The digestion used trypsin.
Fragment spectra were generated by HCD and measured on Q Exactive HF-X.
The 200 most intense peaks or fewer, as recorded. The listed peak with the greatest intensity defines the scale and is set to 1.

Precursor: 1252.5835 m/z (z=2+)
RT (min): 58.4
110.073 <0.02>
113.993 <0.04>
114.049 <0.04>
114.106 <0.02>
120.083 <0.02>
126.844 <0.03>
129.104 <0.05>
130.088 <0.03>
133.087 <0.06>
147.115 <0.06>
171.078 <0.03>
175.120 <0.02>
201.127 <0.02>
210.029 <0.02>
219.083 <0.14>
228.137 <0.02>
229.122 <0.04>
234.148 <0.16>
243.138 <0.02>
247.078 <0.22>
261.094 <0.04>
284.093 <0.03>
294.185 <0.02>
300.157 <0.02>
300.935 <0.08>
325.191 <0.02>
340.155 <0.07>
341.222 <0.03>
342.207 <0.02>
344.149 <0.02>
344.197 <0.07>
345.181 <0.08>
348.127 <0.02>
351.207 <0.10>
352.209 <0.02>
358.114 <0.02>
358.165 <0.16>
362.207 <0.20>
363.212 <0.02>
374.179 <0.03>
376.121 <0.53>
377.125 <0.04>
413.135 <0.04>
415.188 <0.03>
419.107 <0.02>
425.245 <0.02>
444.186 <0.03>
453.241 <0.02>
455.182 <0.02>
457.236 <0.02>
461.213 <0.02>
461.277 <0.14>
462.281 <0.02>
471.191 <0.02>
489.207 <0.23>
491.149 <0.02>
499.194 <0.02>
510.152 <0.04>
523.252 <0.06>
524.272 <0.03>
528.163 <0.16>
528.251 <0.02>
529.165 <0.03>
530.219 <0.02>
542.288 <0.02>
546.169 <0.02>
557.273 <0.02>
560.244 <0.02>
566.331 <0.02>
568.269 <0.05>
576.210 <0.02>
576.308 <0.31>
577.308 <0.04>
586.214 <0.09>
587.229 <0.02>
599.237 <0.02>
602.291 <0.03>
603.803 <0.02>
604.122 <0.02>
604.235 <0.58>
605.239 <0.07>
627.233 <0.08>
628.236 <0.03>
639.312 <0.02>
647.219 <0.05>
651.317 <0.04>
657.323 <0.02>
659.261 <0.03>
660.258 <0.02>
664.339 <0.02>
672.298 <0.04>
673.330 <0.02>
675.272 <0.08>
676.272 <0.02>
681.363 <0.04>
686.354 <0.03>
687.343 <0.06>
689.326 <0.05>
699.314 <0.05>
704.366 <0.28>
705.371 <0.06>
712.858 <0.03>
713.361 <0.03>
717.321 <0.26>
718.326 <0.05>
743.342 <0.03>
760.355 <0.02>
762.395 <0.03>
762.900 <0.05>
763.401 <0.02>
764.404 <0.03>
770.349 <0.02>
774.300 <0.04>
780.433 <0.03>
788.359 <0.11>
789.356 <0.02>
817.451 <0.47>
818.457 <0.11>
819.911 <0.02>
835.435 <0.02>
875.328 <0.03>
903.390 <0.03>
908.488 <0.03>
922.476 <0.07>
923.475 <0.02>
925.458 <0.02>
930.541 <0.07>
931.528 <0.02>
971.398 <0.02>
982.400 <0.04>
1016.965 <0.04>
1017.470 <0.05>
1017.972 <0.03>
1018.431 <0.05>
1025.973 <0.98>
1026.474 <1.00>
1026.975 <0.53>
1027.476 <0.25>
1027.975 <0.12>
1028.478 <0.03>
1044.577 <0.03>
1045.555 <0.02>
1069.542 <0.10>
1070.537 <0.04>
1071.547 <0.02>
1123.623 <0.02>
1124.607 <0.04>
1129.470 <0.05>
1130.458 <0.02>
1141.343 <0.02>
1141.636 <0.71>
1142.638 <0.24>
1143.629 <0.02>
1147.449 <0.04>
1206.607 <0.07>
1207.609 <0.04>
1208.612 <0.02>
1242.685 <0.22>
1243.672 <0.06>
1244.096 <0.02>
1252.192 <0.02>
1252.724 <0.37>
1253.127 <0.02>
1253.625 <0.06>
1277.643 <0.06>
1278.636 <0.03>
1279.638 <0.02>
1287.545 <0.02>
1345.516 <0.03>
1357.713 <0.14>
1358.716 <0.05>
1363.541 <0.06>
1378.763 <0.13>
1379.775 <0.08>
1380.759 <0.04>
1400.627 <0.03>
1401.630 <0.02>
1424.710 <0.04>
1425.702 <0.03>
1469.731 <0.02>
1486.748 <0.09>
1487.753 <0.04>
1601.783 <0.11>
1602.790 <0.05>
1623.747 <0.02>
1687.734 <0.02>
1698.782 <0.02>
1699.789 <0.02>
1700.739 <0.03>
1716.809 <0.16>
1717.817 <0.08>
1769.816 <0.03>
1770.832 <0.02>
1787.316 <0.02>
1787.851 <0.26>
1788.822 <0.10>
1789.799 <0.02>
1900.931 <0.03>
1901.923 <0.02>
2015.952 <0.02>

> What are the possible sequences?
DMELDIADDEDTPNILQDVQSK
Estimated confidence: 99%

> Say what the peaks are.
| m/z | ion |
|---|---|
| 147.12 | y1 +K |
| 234.15 | y2 +S |
| 362.21 | y3 +Q |
| 461.28 | y4 +V |
| 576.31 | y5 +D |
| 704.37 | y6 +Q |
| 817.45 | y7 +L |
| 930.54 | y8 +I |
| 1044.58 | y9 +N |
| 1141.64 | y10 +P |
| 1242.69 | y11 +T |
| 1357.71 | y12 +D |
| 1486.75 | y13 +E |
| 1601.78 | y14 +D |
| 1716.81 | y15 +D |
| 1787.85 | y16 +A |
| 1900.93 | y17 +I |
| 2015.95 | y18 +D |
| 247.08 | b2 +DM |
| 376.12 | b3 +E |
| 489.21 | b4 +L |
| 604.24 | b5 +D |
| 717.32 | b6 +I |
| 788.36 | b7 +A |
| 903.39 | b8 +D |
| 1363.54 | b12 |
| 1687.73 | b15 +PNI |
| 129.10 | y1-18 |
| 130.09 | y1-17 |
| 344.20 | y3-18 |
| 345.18 | y3-17 |
| 686.35 | y6-18 |
| 687.34 | y6-17 |
| 1123.62 | y10-18 |
| 1124.61 | y10-17 |
| 1469.73 | y13-17 |
| 358.11 | b3-18 |
| 471.19 | b4-18 |
| 699.31 | b6-18 |
| 770.35 | b7-18 |
| 1345.52 | b12-18 |
| 219.08 | a2 |
| 348.13 | a3 |
| 461.21 | a4 |
| 689.33 | a6 |
| 201.13 | int. LD-28 |
| 228.14 | int. NI |
| 229.12 | int. LD |
| 243.14 | int. EL |
| 261.09 | int. ME |
| 300.16 | int. DIA |
| 325.19 | int. PNI |
| 340.16 | int. ELD-18 |
| 341.22 | int. NIL |
| 342.21 | int. LDI |
| 358.17 | int. ELD |
| 374.18 | int. MEL |
| 415.19 | int. DIAD |
| 681.36 | int. PNILQD |
| 363.21 | y3 iso1 |
| 377.13 | b3 iso1 |
| 462.28 | y4 iso1 |
| 577.31 | y5 iso1 |
| 605.24 | b5 iso1 |
| 705.37 | y6 iso1 |
| 718.33 | b6 iso1 |
| 789.36 | b7 iso1 |
| 818.46 | y7 iso1 |
| 1142.64 | y10 iso1 |
| 1358.72 | y12 iso1 |
| 1487.75 | y13 iso1 |
| 1602.79 | y14 iso1 |
| 1717.82 | y15 iso1 |
| 1901.92 | y17 iso1 |

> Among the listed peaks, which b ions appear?
b2, b3, b4, b5, b6, b7, b8, b12 and b15.

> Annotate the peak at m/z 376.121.
Peak at m/z 376.121, assigned b3: the first 3 residues (DME), charge 1+.